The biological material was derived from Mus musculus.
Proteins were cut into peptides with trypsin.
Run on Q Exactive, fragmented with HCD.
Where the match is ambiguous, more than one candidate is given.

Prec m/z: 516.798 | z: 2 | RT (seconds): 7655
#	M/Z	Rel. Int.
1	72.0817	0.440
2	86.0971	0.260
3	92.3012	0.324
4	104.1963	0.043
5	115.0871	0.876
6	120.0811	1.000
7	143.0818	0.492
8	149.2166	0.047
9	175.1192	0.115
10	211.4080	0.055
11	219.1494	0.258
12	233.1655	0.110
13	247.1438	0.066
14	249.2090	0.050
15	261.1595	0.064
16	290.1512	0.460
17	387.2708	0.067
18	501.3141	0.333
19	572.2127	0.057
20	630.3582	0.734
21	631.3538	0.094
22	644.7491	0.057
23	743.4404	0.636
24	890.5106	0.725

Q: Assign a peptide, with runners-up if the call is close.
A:
1) MKLKEIDR: fairly high, 85%
2) other: very low, 15%

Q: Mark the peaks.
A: 630.3582 = b5, 743.4404 = b6, 290.1512 = y2, 501.3141 = b4, 86.0971 = L/I immonium, 175.1192 = y1